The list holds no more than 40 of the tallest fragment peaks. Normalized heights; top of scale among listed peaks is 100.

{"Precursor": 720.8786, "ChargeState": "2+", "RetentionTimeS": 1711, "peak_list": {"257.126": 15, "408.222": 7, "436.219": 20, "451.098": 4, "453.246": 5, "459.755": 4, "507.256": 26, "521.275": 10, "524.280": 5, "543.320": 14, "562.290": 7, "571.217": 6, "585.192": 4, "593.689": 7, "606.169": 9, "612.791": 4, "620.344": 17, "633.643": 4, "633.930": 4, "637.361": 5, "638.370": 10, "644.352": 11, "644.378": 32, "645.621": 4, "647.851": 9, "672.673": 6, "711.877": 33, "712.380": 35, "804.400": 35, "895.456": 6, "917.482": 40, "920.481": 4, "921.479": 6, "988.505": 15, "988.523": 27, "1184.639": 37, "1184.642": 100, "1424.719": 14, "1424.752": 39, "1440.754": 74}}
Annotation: 257.126 b2, 436.219 b4-NH3, 453.246 b4, 507.256 b5-NH3, 524.280 b5, 543.320 y5, 620.344 b6-NH3, 637.361 b6, 644.378 y6, 647.851 y12-H2O²⁺, 711.877 p-H2O²⁺, 712.380 p-NH3²⁺, 804.400 y7, 917.482 y8, 988.523 y9, 1184.642 y11, 1440.754 p
What it could be:
- QQPVALC[+57.0215]TPGITR	highly likely, 90%
Modifications: carbamidomethylation on C7; Formula: C61H105N19O19S; Precursor mass error: -8.9 ppm; Intensity explained: 69%; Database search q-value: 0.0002; Neutral mass: 1439.743 Da; Order taken from the database: P3-V4, P9-R13

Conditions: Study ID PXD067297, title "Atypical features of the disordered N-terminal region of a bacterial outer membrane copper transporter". Sample from Caulobacter vibrioides NA1000. Conditions of this sample: strain: NA1000; medium: PYE. Protein digestion was performed with trypsin. Measured on timsTOF Pro.